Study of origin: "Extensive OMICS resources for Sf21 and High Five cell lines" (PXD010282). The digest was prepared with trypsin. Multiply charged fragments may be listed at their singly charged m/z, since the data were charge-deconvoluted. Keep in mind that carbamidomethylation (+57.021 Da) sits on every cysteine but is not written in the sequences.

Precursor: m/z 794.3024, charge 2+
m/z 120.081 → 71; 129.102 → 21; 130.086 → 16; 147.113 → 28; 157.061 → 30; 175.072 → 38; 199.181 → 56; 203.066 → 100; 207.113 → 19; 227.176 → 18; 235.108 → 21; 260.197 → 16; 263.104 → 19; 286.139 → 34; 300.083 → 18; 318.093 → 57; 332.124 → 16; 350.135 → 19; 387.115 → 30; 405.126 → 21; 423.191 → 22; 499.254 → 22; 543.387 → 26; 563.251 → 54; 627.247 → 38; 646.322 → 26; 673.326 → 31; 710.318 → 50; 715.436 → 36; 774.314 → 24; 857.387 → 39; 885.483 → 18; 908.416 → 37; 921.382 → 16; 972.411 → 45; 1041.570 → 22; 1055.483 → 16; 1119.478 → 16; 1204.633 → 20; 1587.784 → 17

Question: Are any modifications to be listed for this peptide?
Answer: Yes, the following: oxidation on M10 and oxidation on M11.

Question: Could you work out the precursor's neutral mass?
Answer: The m/z less the proton mass (1.00728), all multiplied by 2, is 1586.590 Da.

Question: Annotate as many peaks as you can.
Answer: F immonium 120.08, y1-H2O 129.10, y1-NH3 130.09, y1 147.11, a2 175.07, b2 203.07, b3-H2O 300.08, b3 318.09, internal-DSF-H2O 332.12, internal-DSF 350.14, b4-H2O 387.12, b4 405.13, y3 423.19, y5-CH4SO 563.25, y5 627.25, y6-CH4SO 710.32, y6 774.31, y7-CH4SO 857.39, y7 921.38, y8-CH4SO 972.41, y9-CH4SO 1119.48

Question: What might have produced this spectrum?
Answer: SDDSFDFFGM(+15.99)M(+15.99)EK, 0.99

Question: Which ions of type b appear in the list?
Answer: b2, b3 and b4.

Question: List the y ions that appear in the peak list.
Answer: y1, y3, y5, y6 and y7.

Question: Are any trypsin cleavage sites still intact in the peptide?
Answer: Missed sites: 0.